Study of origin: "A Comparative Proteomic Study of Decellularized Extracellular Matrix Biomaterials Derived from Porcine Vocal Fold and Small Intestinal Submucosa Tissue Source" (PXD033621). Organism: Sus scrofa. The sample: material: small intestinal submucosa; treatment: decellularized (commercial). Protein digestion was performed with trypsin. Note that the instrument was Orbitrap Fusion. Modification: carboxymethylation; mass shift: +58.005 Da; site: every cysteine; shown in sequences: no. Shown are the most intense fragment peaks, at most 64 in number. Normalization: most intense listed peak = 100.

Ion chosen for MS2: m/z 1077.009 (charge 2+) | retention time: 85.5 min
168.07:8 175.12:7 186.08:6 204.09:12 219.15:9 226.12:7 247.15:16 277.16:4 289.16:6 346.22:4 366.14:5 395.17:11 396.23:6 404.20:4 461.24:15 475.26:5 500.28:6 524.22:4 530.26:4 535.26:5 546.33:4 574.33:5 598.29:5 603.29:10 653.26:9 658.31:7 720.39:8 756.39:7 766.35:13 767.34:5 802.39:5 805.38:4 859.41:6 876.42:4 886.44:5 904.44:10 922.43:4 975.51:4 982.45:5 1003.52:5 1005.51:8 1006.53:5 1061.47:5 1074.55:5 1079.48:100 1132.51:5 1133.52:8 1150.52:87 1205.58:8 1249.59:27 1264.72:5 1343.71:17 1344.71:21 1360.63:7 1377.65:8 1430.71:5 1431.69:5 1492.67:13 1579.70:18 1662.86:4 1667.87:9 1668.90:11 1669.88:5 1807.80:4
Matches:
* FVVDLSDQVAPTDIEEGM[Dioxidation]R [strong]
Modified residues: dioxidation on M18 | Elemental formula: C91H145N23O35S | Monoisotopic mass: 2151.9994 Da | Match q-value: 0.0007
Interpreted peaks:
168.07 8 ?
175.12 7 y1
186.08 6 ?
204.09 12 ?
219.15 9 a2
226.12 7 ?
247.15 16 b2
277.16 4 ?
289.16 6 ?
346.22 4 b3
366.14 5 ?
395.17 11 y3
396.23 6 internal-QVAP
404.20 4 ?
461.24 15 b4
475.26 5 ?
500.28 6 ?
524.22 4 y4
530.26 4 ?
535.26 5 ?
546.33 4 ?
574.33 5 b5
598.29 5 ?
603.29 10 ?
653.26 9 y5
658.31 7 ?
720.39 8 ?
756.39 7 ?
766.35 13 y6
767.34 5 ?
802.39 5 ?
805.38 4 ?
859.41 6 ?
876.42 4 ?
886.44 5 b8-H2O
904.44 10 b8
922.43 4 ?
975.51 4 ?
982.45 5 ?
1003.52 5 b9
1005.51 8 ?
1006.53 5 ?
1061.47 5 y9-H2O
1074.55 5 b10
1079.48 100 y9
1132.51 5 y10-H2O
1133.52 8 ?
1150.52 87 y10
1205.58 8 ?
1249.59 27 y11
1264.72 5 ?
1343.71 17 ?
1344.71 21 ?
1360.63 7 y12-NH3
1377.65 8 y12
1430.71 5 ?
1431.69 5 ?
1492.67 13 y13
1579.70 18 y14
1662.86 4 ?
1667.87 9 ?
1668.90 11 ?
1669.88 5 ?
1807.80 4 y16